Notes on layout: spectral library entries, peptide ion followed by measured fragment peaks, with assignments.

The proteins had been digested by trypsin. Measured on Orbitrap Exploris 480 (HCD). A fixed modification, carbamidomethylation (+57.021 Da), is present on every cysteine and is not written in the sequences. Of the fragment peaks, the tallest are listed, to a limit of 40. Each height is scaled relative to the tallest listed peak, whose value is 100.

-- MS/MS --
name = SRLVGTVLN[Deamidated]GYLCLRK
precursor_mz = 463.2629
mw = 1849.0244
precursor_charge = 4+
| m/z | height | label |
| :--- | :--- | :--- |
| 136.077 | 62 | immonium Y |
| 185.166 | 11 |  |
| 214.654 | 7 |  |
| 227.115 | 7 | b2-17 |
| 244.142 | 8 | b2 |
| 284.684 | 9 |  |
| 303.216 | 6 | y2 |
| 308.126 | 7 |  |
| 320.221 | 11 |  |
| 334.218 | 38 |  |
| 336.121 | 15 | internal-N[Deamidated]GY |
| 345.212 | 11 | y5(2+) |
| 357.226 | 12 | b3 |
| 416.301 | 15 | y3 |
| 421.211 | 9 |  |
| 426.744 | 14 | y6(2+) |
| 428.301 | 8 | a4 |
| 448.237 | 8 |  |
| 455.255 | 34 | y7(2+) |
| 456.296 | 14 | b4 |
| 503.763 | 9 |  |
| 504.259 | 10 | y8-17(2+) |
| 512.769 | 100 | y8(2+) |
| 513.318 | 23 | b5 |
| 561.322 | 6 |  |
| 569.311 | 36 | y9(2+) |
| 570.340 | 12 |  |
| 576.333 | 56 | y4 |
| 586.371 | 17 | a6 |
| 596.356 | 39 | b6-18 |
| 614.367 | 56 | b6 |
| 667.430 | 9 |  |
| 685.440 | 25 | a7 |
| 689.418 | 50 | y5 |
| 695.425 | 13 | b7-18 |
| 713.436 | 34 | b7 |
| 852.483 | 12 | y6 |
| 896.435 | 8 |  |
| 909.503 | 19 | y7 |
| 1024.532 | 37 | y8 |
Probability correct: 99%

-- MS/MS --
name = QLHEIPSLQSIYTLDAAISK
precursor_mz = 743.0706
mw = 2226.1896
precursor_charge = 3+
| m/z | height | label |
| :--- | :--- | :--- |
| 129.103 | 10 | y1-18 |
| 136.077 | 38 | immonium Y |
| 173.130 | 16 |  |
| 198.089 | 25 |  |
| 234.146 | 29 | y2 |
| 242.151 | 12 | b2 |
| 347.231 | 19 | y3 |
| 371.195 | 11 | internal-LDAA |
| 379.211 | 10 | b3 |
| 394.210 | 10 | b7-18(2+) |
| 418.269 | 13 | y4 |
| 426.237 | 11 | internal-PSLQ |
| 450.753 | 13 | b8-18(2+) |
| 454.232 | 11 |  |
| 459.759 | 12 | b8(2+) |
| 472.245 | 13 |  |
| 489.307 | 24 | y5 |
| 491.229 | 17 | b4-17 |
| 508.255 | 28 | b4 |
| 549.294 | 10 |  |
| 549.793 | 13 |  |
| 558.300 | 38 | b10-18(2+) |
| 567.306 | 12 | b10(2+) |
| 603.331 | 16 | b5-18 |
| 604.329 | 33 | y6 |
| 617.299 | 10 |  |
| 621.340 | 76 | b5 |
| 635.308 | 12 |  |
| 717.419 | 29 | y7 |
| 787.415 | 29 | b7-18 |
| 805.426 | 40 | b7 |
| 818.469 | 58 | y8 |
| 900.499 | 16 | b8-18 |
| 918.511 | 37 | b8 |
| 981.532 | 100 | y9 |
| 1070.536 | 14 |  |
| 1094.619 | 12 | y10 |
| 1115.594 | 27 | b10-18 |
| 1133.602 | 12 | b10 |
| 1181.651 | 24 | y11 |
Probability correct: 98%

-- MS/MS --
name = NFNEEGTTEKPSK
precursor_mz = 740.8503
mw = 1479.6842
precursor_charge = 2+
| m/z | height | label |
| :--- | :--- | :--- |
| 120.082 | 41 | immonium F |
| 129.103 | 27 | y1-18 |
| 130.066 | 8 |  |
| 147.114 | 9 | y1 |
| 175.088 | 9 |  |
| 217.098 | 21 |  |
| 226.083 | 7 | internal-NE-18 |
| 234.125 | 100 | a2 |
| 234.146 | 10 | y2 |
| 240.135 | 8 |  |
| 244.094 | 15 | internal-NE |
| 245.093 | 10 | b2-17 |
| 262.120 | 57 | b2 |
| 313.189 | 6 | y3-18 |
| 331.199 | 66 | y3 |
| 342.110 | 5 |  |
| 359.137 | 12 | b3-17 |
| 371.158 | 9 |  |
| 373.135 | 8 | internal-NEE |
| 376.164 | 16 | b3 |
| 389.168 | 5 | internal-EGTT |
| 391.163 | 5 | internal-FNE |
| 459.295 | 27 | y4 |
| 505.208 | 12 | b4 |
| 588.339 | 7 | y5 |
| 610.297 | 11 | y11(2+) |
| 683.831 | 7 | y12(2+) |
| 688.824 | 11 |  |
| 689.388 | 15 | y6 |
| 732.341 | 6 | precursor-17(2+) |
| 790.437 | 9 | y7 |
| 829.445 | 7 | y8-18 |
| 847.457 | 55 | y8 |
| 958.492 | 11 | y9-18 |
| 976.501 | 41 | y9 |
| 1087.532 | 11 | y10-18 |
| 1105.543 | 27 | y10 |
| 1201.572 | 7 | y11-18 |
| 1202.565 | 12 | y11-17 |
| 1219.588 | 51 | y11 |
Probability correct: 99%